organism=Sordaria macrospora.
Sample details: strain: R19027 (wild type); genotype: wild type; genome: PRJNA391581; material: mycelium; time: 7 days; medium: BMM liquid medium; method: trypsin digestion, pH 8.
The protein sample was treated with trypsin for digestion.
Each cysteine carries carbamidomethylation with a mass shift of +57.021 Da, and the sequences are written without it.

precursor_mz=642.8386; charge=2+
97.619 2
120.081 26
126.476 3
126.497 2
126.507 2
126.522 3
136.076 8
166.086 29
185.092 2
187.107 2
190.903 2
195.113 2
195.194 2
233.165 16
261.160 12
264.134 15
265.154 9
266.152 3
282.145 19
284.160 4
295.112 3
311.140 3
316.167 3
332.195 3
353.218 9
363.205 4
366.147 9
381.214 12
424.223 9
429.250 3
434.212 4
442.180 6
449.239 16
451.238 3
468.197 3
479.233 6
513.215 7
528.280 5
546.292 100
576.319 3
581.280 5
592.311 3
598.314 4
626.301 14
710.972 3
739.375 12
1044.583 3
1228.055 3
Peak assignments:
| m/z | ion |
|---|---|
| 166.09 | y1 |
| 265.15 | y2 |
| 449.24 | y4 |
| 546.29 | y5 |
| 261.16 | b2 |
| 424.22 | b3 |
| 626.30 | b5 |
| 528.28 | y5-H2O |
| 233.17 | a2 |
| 185.09 | int. PS |
| 187.11 | int. SV |
| 195.11 | int. PP |
| 264.13 | int. PPS-H2O |
| 266.15 | int. PSV-H2O |
| 282.15 | int. PPS |
| 284.16 | int. PSV |
| 295.11 | int. YM |
| 311.14 | int. FY |
| 316.17 | int. MAL |
| 366.15 | int. YMA |
| 381.21 | int. PPSV |
| 442.18 | int. FYM |
| 479.23 | int. YMAL |
| 513.22 | int. FYMA |
| 120.08 | immonium F |
| 136.08 | immonium Y |
Proposed peptides:
- LFYMALPPSVF, probability 99%
Elemental formula: C65H93N11O14S
Bonds covered: 7 of 10
Protein match: Glucose-6-phosphate 1-dehydrogenase (SMACR_04606, A0A8S8ZYY3)
Protein positions: 123-133
Taxon: Sordaria macrospora
Precursor neutral mass: 1283.663 Da
Termini: one end was not made by the enzyme
Stretches of unproven order: L1-F2, M4-A5, P8-S9